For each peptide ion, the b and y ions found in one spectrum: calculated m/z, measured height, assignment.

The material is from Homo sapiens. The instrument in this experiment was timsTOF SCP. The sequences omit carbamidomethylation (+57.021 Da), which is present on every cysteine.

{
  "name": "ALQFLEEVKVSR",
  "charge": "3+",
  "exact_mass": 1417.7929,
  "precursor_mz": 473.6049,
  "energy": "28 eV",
  "peaks": {"262.151": [22.42, "y2"], "294.695": [88.77, "y5 2+"], "359.216": [99.07, "y6 2+"], "361.219": [86.91, "y3"], "423.738": [90.67, "y7 2+"], "480.280": [23.36, "y8 2+"], "489.314": [100.00, "y4"], "553.814": [88.77, "y9 2+"], "588.383": [80.37, "y5"], "617.843": [46.73, "y10 2+"], "674.385": [8.41, "y11 2+"], "717.425": [31.79, "y6"], "846.468": [72.90, "y7"], "959.552": [38.31, "y8"]}
}

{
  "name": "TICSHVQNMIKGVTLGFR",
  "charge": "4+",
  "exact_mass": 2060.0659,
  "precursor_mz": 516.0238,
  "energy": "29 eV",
  "peaks": {"300.134": [81.15, "b5 2+"], "375.170": [31.42, "b3"], "379.209": [40.58, "y3"], "439.266": [100.00, "y8 2+"], "462.202": [20.57, "b4"], "470.719": [39.43, "b8 2+"], "492.293": [24.00, "y4"], "593.341": [46.29, "y5"], "599.261": [18.29, "b5"], "682.379": [48.00, "y12 2+"], "692.409": [52.59, "y6"], "698.329": [40.58, "b6"], "731.914": [47.44, "y13 2+"], "749.430": [52.00, "y7"], "826.388": [5.14, "b7"], "877.525": [27.42, "y8"], "990.609": [20.00, "y9"], "1121.650": [54.30, "y10"], "1363.751": [21.14, "y12"]}
}

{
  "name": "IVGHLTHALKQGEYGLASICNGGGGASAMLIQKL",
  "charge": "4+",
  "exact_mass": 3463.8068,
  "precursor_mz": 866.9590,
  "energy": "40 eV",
  "peaks": {"260.197": [60.69, "y2"], "388.255": [7.69, "y3"], "501.340": [37.60, "y4"], "516.299": [23.07, "y10 2+"], "520.324": [68.36, "b5"], "535.827": [77.78, "b10 2+"], "601.832": [85.45, "y13 2+"], "614.424": [29.05, "y5"], "621.372": [58.98, "b6"], "692.888": [19.65, "b13 2+"], "738.869": [100.00, "y15 2+"], "745.464": [19.65, "y6"], "758.431": [16.24, "b7"], "774.420": [55.57, "b14 2+"], "795.411": [9.40, "y16 2+"], "802.931": [46.14, "b15 2+"], "816.501": [62.40, "y7"], "829.468": [58.98, "b8"], "859.473": [56.40, "b16 2+"], "894.991": [44.43, "b17 2+"], "903.533": [27.34, "y8"], "938.507": [43.58, "b18 2+"], "995.049": [30.76, "b19 2+"], "1031.592": [7.69, "y10"], "1075.065": [17.94, "b20 2+"], "1088.613": [36.74, "y11"], "1145.635": [70.07, "y12"], "1316.699": [39.31, "y14"], "1360.682": [73.49, "b28 2+"]}
}

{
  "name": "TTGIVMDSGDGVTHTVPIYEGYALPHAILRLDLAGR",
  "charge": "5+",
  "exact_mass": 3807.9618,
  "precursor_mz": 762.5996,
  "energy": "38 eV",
  "peaks": {"260.124": [85.50, "b3"], "416.262": [62.30, "y4"], "644.373": [81.15, "y6"], "666.399": [88.43, "y12 2+"], "758.460": [62.30, "y14 2+"], "834.898": [75.34, "b17 2+"], "839.991": [100.00, "y15 2+"], "868.502": [63.77, "y16 2+"], "933.023": [60.89, "y17 2+"], "1014.555": [75.34, "y18 2+"]}
}

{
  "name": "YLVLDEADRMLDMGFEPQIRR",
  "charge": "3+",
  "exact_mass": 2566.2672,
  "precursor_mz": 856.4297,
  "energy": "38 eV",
  "peaks": {"277.155": [56.93, "b2"], "331.220": [34.03, "y2"], "335.211": [63.18, "y5 2+"], "376.223": [36.11, "b3"], "399.733": [29.86, "y6 2+"], "444.304": [22.22, "y3"], "567.298": [100.00, "y9 2+"], "572.363": [41.67, "y4"], "604.334": [29.86, "b5"], "624.811": [34.03, "y10 2+"], "669.415": [33.33, "y5"], "717.850": [63.18, "b12 2+"], "783.371": [43.07, "b13 2+"], "798.458": [32.64, "y6"], "824.924": [42.36, "y13 2+"], "919.441": [32.64, "b8"], "1002.548": [28.47, "y8"], "1434.693": [31.25, "b12"]}
}

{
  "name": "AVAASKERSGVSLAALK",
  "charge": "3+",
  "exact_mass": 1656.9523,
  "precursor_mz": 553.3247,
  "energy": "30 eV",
  "peaks": {"242.150": [56.88, "b3"], "313.187": [69.73, "b4"], "331.234": [42.21, "y3"], "400.219": [44.04, "b5"], "402.271": [49.54, "y4"], "450.749": [30.27, "b9 2+"], "515.355": [21.11, "y5"], "528.793": [57.81, "b11 2+"], "565.830": [89.01, "y11 2+"], "572.309": [46.78, "b12 2+"], "602.387": [36.69, "y6"], "628.852": [100.00, "b13 2+"], "629.878": [50.44, "y12 2+"], "657.357": [42.21, "b7"], "664.370": [89.01, "b14 2+"], "673.394": [76.12, "y13 2+"], "699.889": [81.64, "b15 2+"], "708.912": [77.05, "y14 2+"], "744.431": [85.30, "y15 2+"], "793.965": [63.28, "y16 2+"]}
}

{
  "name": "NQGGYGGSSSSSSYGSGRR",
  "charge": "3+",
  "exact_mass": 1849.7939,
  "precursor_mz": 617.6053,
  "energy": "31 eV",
  "peaks": {"243.109": [58.79, "b2"], "300.130": [53.42, "b3"], "357.152": [33.59, "b4"], "435.215": [61.08, "y8 2+"], "478.731": [45.04, "y9 2+"], "520.215": [25.95, "b5"], "522.247": [55.71, "y10 2+"], "532.295": [28.25, "y5"], "565.763": [87.01, "y11 2+"], "577.237": [13.75, "b6"], "609.279": [58.79, "y12 2+"], "634.258": [47.34, "b7"], "637.790": [93.12, "y13 2+"], "666.300": [95.41, "y14 2+"], "695.358": [19.08, "y6"], "721.290": [45.04, "b8"], "747.832": [47.34, "y15 2+"], "776.343": [77.10, "y16 2+"], "782.390": [23.67, "y7"], "804.854": [100.00, "y17 2+"], "868.883": [37.40, "y18 2+"], "869.422": [40.45, "y8"], "1130.518": [7.64, "y11"]}
}

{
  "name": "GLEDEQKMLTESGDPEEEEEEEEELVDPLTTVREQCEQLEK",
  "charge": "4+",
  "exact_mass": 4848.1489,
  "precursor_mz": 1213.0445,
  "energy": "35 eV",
  "peaks": {"415.182": [45.24, "b4"], "544.225": [64.31, "b5"], "681.316": [27.39, "b12 2+"], "710.348": [71.44, "y11 2+"], "760.872": [100.00, "y12 2+"], "800.378": [10.71, "b7"], "815.867": [46.44, "b15 2+"], "865.941": [80.96, "y14 2+"], "923.454": [89.31, "y15 2+"], "931.419": [22.62, "b8"], "972.988": [55.96, "y16 2+"], "1029.530": [76.17, "y17 2+"], "1044.503": [39.28, "b9"], "1145.551": [10.71, "b10"], "1274.593": [27.39, "b11"], "1533.674": [26.20, "b14"]}
}

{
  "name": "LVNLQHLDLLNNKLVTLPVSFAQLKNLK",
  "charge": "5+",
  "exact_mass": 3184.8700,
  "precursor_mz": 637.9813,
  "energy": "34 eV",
  "peaks": {"327.203": [82.13, "b3"], "353.206": [97.61, "b6 2+"], "374.240": [48.80, "y3"], "440.287": [71.44, "b4"], "467.261": [98.83, "b8 2+"], "481.295": [100.00, "y8 2+"], "502.335": [100.00, "y4"], "524.811": [91.65, "y9 2+"], "568.345": [38.09, "b5"], "574.345": [54.79, "y10 2+"], "615.419": [55.96, "y5"], "622.872": [97.61, "y11 2+"], "694.388": [48.80, "b12 2+"], "743.477": [55.96, "y6"], "779.472": [77.39, "y14 2+"], "814.515": [82.13, "y7"], "814.978": [50.00, "b14 2+"], "933.515": [44.04, "b8"], "1046.599": [48.80, "b9"], "1048.615": [27.39, "y9"]}
}

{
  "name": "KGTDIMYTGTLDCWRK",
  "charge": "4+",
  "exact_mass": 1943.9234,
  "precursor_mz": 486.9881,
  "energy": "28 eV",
  "peaks": {"287.171": [86.96, "b3"], "402.198": [30.44, "b4"], "489.293": [69.58, "y3"], "489.745": [31.88, "y7 2+"], "515.282": [88.43, "b5"], "518.256": [13.05, "y8 2+"], "646.323": [65.23, "b6"], "649.324": [62.30, "y4"], "764.351": [100.00, "y5"], "978.483": [36.23, "y7"], "1035.504": [68.12, "y8"], "1136.552": [71.00, "y9"]}
}

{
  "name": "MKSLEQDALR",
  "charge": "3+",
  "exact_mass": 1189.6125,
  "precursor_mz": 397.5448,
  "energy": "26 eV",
  "peaks": {"260.143": [59.23, "b2"], "347.175": [52.44, "b3"], "359.184": [100.00, "b6 2+"], "359.240": [60.21, "y3"], "460.259": [26.22, "b4"], "474.267": [74.76, "y4"], "530.293": [22.33, "y9 2+"], "589.301": [27.17, "b5"], "602.326": [34.96, "y5"], "731.368": [43.70, "y6"], "844.452": [49.51, "y7"]}
}

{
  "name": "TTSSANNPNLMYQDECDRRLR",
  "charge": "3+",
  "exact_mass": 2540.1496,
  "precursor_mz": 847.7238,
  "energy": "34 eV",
  "peaks": {"203.103": [70.70, "b2"], "300.706": [74.76, "y4 2+"], "377.167": [50.49, "b4"], "444.304": [74.76, "y3"], "502.756": [100.00, "y7 2+"], "562.247": [59.62, "b6"], "600.405": [10.10, "y4"], "624.299": [61.62, "y9 2+"], "676.290": [20.20, "b7"], "705.831": [51.51, "y10 2+"], "771.351": [80.81, "y11 2+"], "773.342": [56.54, "b8"], "827.893": [83.84, "y12 2+"], "875.463": [9.09, "y6"], "884.914": [65.67, "y13 2+"], "933.441": [31.32, "y14 2+"], "990.462": [84.86, "y15 2+"], "1000.469": [67.68, "b10"], "1047.484": [42.43, "y16 2+"], "1083.002": [11.11, "y17 2+"], "1119.532": [24.24, "y8"], "1170.034": [60.60, "y19 2+"]}
}

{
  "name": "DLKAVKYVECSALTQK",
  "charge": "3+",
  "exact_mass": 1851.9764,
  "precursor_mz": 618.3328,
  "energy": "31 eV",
  "peaks": {"229.118": [67.04, "b2"], "376.219": [36.18, "y3"], "409.742": [71.29, "b7 2+"], "428.250": [36.18, "b4"], "459.276": [100.00, "b8 2+"], "560.340": [46.80, "y5"], "647.329": [50.00, "b11 2+"], "647.372": [58.50, "y6"], "748.893": [71.29, "y13 2+"], "789.913": [48.93, "b14 2+"], "936.445": [79.79, "y8"]}
}

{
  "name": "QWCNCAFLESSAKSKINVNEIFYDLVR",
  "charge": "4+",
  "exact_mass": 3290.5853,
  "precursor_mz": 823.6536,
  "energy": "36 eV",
  "peaks": {"315.145": [52.34, "b2"], "387.271": [100.00, "y3"], "475.176": [54.64, "b3"], "502.298": [54.64, "y4"], "589.219": [55.81, "b4"], "665.362": [55.81, "y5"], "747.901": [59.33, "y12 2+"], "811.949": [62.79, "y13 2+"], "812.430": [100.00, "y6"], "820.286": [51.17, "b6"], "855.465": [81.40, "y14 2+"], "967.355": [45.34, "b7"], "1012.969": [60.45, "b17 2+"], "1054.557": [58.15, "y8"], "1168.600": [44.19, "y9"], "1494.795": [10.47, "y12"]}
}